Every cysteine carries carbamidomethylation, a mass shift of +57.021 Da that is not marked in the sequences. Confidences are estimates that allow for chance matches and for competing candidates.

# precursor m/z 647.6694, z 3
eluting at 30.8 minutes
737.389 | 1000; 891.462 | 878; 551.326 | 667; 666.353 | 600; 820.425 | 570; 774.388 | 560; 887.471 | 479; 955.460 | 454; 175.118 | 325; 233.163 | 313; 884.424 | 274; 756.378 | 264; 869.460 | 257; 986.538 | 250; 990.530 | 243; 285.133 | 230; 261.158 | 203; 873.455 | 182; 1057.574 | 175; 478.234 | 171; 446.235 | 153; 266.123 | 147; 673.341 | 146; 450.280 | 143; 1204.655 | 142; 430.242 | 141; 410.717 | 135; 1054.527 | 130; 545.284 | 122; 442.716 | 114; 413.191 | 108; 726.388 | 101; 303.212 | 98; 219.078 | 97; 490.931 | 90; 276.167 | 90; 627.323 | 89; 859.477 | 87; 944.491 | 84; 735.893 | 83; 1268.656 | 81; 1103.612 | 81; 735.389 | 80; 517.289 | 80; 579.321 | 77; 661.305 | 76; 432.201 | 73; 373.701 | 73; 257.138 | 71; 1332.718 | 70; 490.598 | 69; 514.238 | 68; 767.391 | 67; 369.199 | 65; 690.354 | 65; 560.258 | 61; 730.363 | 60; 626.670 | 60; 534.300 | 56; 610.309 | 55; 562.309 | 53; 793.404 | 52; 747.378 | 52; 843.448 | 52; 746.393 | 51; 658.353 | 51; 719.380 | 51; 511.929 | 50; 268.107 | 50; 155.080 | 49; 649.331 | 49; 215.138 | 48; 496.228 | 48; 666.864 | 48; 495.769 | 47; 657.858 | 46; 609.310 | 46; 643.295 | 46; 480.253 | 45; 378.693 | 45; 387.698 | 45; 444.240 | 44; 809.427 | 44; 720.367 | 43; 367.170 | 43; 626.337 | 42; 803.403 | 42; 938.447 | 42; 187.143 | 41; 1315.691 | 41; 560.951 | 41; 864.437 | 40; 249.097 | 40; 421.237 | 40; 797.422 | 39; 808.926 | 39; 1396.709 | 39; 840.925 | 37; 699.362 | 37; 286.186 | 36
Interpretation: IFFHQTLVAM[Oxidation]ADTFKR
P(correct): 99%
Modifications: oxidation on M10; Elemental formula: C90H137N23O23S; Monoisotopic mass: 1939.9978 Da; Precursor mass error: -5.9 ppm; Share of listed intensity explained: 85%; Bond coverage: 14 of 15; Source protein: GldC (gldC, A5FIY5); Residues: 70-85; Protein's organism: Flavobacterium johnsoniae; Order not fixed by the main ion series: I1-F2
What each peak is: 175.118 is y1 +R | 303.212 is y2 +K | 450.280 is y3 +F | 551.326 is y4 +T | 276.167 is y4(2+) | 666.353 is y5 +D | 737.389 is y6 +A | 369.199 is y6(2+) | 884.424 is y7 +M[Oxidation] | 442.716 is y7(2+) | 955.460 is y8 +A | 478.234 is y8(2+) | 1054.527 is y9 +V | 1268.656 is y11 +TL | 1396.709 is y12 +Q | 767.391 is y13(2+) +H | 511.929 is y13(3+) | 840.925 is y14(2+) +F | 560.951 is y14(3+) | 261.158 is b2 +IF | 545.284 is b4 +FH | 673.341 is b5 +Q | 774.388 is b6 +T | 387.698 is b6(2+) | 887.471 is b7 +L | 444.240 is b7(2+) | 986.538 is b8 +V | 1057.574 is b9 +A | 286.186 is y2-NH3 | 534.300 is y4-NH3 | 649.331 is y5-NH3 | 719.380 is y6-H2O | 720.367 is y6-NH3 | 820.425 is y7-CH4SO | 410.717 is y7-CH4SO(2+) | 891.462 is y8-CH4SO | 446.235 is y8-CH4SO(2+) | 990.530 is y9-CH4SO | 1103.612 is y10-CH4SO | 1204.655 is y11-CH4SO | 1332.718 is y12-CH4SO | 690.354 is y12-NH3(2+) | 735.389 is y13-CH4SO(2+) | 808.926 is y14-CH4SO(2+) | 756.378 is b6-H2O | 378.693 is b6-H2O(2+) | 869.460 is b7-H2O | 233.163 is a2 | 517.289 is a4 | 746.393 is a6 | 859.477 is a7 | 626.337 is parent-CH4SO(3+) | 187.143 is TL-CO internal | 215.138 is TL internal | 219.078 is AM[Oxidation] internal | 257.138 is FH-CO internal | 266.123 is HQ internal | 285.133 is FH internal | 367.170 is HQT internal | 413.191 is FHQ internal | 432.201 is FFH internal | 480.253 is HQTL internal | 514.238 is FHQT internal | 560.258 is FFHQ internal | 626.670 is parent-CH4SO(3+) 13C | 735.893 is y13-CH4SO(2+) 13C | 809.427 is y14-CH4SO(2+) 13C

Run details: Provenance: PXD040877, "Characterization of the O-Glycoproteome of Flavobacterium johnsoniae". The biological source of the sample is Flavobacterium johnsoniae UW101. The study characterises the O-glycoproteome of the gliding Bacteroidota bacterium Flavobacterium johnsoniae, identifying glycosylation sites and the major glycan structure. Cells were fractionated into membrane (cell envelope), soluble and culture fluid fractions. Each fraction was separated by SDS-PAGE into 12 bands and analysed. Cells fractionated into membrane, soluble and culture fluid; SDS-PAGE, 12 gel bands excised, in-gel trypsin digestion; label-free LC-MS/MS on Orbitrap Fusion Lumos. The sample: strain: UW101; material: soluble fraction; extract: SDS-PAGE gel bands, trypsin digest. Digestion enzyme: trypsin. MS/MS acquired on Orbitrap Fusion Lumos.